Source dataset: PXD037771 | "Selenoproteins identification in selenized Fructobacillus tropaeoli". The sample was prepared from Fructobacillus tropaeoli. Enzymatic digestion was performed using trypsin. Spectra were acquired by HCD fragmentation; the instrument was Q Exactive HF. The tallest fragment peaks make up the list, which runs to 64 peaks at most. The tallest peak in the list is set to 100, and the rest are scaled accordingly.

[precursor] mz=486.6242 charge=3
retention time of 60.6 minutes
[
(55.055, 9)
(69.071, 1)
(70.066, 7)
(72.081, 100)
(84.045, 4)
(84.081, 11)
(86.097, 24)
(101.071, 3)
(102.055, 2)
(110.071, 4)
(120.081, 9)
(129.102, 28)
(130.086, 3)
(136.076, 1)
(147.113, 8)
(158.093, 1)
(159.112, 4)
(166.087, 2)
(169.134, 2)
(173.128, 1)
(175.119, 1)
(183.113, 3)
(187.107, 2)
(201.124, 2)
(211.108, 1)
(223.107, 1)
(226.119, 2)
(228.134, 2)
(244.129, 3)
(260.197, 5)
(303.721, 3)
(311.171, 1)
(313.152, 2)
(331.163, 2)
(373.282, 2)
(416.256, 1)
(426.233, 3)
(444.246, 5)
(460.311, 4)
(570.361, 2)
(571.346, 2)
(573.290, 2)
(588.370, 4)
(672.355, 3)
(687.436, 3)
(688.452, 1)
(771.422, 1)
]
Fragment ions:
- 147.11: y1
- 260.20: y2
- 373.28: y3
- 460.31: y4
- 588.37: y5
- 687.44: y6
- 187.11: b2
- 672.36: b6
- 771.42: b7
- 129.10: y1-18
- 130.09: y1-17
- 570.36: y5-18
- 571.35: y5-17
- 159.11: a2
- 173.13: internal-SL-28
- 183.11: internal-SL-18
- 201.12: internal-SL
- 228.13: internal-VQ
- 244.13: internal-DK
- 313.15: internal-SDK-18
- 331.16: internal-SDK
- 444.25: internal-SDKI
- 72.08: imm V
- 84.05: imm E-18
- 84.08: imm K-17
- 86.10: imm L/I
- 101.07: imm Q
- 102.06: imm E
Peptide matches:
#1 VSDKIEVVQSLLK [high]
Elemental formula: C65H116N16O21 | Bond coverage: 8 of 12 | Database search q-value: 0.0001 | Organism: Fructobacillus tropaeoli | Neutral mass: 1456.851 Da